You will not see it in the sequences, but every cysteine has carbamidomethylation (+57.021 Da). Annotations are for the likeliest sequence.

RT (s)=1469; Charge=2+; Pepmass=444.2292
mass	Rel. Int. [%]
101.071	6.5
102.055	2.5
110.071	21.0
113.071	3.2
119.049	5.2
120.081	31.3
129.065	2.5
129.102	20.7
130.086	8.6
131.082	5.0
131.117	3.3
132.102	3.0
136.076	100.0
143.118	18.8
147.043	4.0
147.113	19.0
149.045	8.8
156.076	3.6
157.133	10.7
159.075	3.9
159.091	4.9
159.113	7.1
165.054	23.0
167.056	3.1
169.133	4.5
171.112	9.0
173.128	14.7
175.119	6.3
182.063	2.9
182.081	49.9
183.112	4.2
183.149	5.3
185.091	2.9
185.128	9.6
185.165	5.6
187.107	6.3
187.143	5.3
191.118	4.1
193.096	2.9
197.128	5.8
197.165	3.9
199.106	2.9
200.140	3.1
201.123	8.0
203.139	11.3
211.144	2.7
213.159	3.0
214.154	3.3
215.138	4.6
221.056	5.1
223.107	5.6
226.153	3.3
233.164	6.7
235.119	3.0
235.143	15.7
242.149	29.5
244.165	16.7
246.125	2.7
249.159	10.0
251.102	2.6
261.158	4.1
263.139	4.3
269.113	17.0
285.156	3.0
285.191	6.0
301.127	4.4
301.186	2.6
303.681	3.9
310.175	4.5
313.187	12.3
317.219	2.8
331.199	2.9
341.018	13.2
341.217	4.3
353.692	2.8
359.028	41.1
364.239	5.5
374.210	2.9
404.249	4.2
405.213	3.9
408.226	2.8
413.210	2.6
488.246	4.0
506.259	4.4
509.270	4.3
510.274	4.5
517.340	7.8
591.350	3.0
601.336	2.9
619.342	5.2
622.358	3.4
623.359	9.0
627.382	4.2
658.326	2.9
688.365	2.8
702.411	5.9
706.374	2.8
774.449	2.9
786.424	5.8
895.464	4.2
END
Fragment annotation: {"y1 +Y": 182.08, "y2 +S": 269.11, "b3 +KFE": 405.21, "b4 +T": 506.26, "b5 +L": 619.34, "b5 2+": 310.18, "b6 +S": 706.37, "b6 2+": 353.69, "y2-H2O": 251.10, "b4-H2O": 488.25, "b5-H2O": 601.34, "b6-H2O": 688.37, "a5": 591.35, "E immonium": 102.06, "F immonium": 120.08, "Y immonium": 136.08}
Matches: {"KFETLSY": "likely"}

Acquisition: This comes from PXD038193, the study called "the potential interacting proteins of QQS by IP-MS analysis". Sample species: Arabidopsis thaliana. Sample details: material: anthers; time: flower stage 12-15; genotype: QQS overexpression (35S:QQS-Flag); extract: anti-FLAG immunoprecipitation. Cleaved with trypsin. Spectra were acquired by HCD fragmentation; the instrument was LTQ.